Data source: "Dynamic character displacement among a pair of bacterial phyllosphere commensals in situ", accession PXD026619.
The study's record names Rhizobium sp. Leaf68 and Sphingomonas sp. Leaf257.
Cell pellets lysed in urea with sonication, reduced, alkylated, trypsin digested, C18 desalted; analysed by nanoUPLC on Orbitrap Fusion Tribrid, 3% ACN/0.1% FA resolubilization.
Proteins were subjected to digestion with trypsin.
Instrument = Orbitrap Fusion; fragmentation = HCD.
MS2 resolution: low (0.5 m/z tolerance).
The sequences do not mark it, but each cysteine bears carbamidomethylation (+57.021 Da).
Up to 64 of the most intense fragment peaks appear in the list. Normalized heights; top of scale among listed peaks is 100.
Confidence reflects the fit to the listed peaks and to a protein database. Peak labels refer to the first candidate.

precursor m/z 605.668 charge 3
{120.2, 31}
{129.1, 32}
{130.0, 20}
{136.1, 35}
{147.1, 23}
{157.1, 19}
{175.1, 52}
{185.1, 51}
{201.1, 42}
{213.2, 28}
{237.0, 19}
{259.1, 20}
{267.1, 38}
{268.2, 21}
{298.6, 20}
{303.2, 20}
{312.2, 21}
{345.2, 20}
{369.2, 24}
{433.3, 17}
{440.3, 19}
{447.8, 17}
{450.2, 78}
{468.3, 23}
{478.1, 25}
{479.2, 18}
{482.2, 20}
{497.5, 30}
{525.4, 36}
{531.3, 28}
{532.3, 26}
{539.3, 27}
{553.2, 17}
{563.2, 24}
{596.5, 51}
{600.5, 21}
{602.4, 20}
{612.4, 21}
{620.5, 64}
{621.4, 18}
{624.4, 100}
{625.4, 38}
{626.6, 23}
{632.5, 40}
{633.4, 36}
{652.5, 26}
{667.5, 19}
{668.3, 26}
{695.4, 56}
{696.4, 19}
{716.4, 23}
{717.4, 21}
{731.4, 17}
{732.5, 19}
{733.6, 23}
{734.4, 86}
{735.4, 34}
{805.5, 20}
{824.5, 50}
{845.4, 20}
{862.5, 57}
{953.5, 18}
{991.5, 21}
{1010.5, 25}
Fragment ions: 175.1 is y1; 303.2 is y2; 450.2 is y3; 563.2 is y4; 620.5 is y5; 734.4 is y6; 805.5 is y7; 862.5 is y8; 991.5 is y9; 596.5 is y11^2; 129.1 is b2^2; 369.2 is b3; 185.1 is b3^2; 468.3 is b4; 525.4 is b5; 624.4 is b6; 695.4 is b7; 824.5 is b8; 953.5 is b9; 1010.5 is b10; 157.1 is y1-H2O; 433.3 is y3-NH3; 845.4 is y8-NH3; 440.3 is a4; 667.5 is a7; 120.2 is immonium F; 621.4 is y5 iso1; 625.4 is b6 iso1; 696.4 is b7 iso1; 735.4 is y6 iso1
Best match: VRLVGVAEEGANGLFQR
How sure: 99%
Other candidates: -
Molecular formula: C79H131N25O24; Calculated monoisotopic mass: 1813.9799 Da; Cleavages seen: 15 of 16